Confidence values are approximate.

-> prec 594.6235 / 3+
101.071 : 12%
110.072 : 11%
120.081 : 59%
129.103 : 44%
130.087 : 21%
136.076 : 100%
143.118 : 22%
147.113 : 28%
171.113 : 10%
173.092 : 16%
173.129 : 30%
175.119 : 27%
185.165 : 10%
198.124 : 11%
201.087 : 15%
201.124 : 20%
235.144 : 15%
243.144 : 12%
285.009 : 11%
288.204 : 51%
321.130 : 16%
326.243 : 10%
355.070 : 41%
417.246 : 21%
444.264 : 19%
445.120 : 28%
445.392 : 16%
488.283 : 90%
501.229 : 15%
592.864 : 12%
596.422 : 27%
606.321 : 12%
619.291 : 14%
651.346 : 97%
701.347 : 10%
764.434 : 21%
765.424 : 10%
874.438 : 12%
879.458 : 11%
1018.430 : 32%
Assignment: (cam)-GKEESLDSDLYAELR
Match probability: 0.70
Next best: none
Observed mass: 1780.849 Da
Peak annotations:
136.076,imm Y
173.092,int AE-CO
173.129,int SL-CO
175.119,y1
201.087,int AE
201.124,int SL
243.144,b2
288.204,y2
417.246,y3
488.283,y4
501.229,b4
651.346,y5
701.347,b6
764.434,y6
879.458,y7
1018.430,b9

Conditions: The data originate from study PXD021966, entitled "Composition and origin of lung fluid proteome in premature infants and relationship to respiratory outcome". Species of origin: Homo sapiens. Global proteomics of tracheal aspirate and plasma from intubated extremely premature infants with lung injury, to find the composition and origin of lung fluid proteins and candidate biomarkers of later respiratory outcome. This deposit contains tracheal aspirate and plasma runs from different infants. Experimental condition: material: blood plasma; clinical group: intubated premature infant with lung injury. Proteins were digested with trypsin. Peptides were fragmented with HCD and the spectra were recorded on Q Exactive.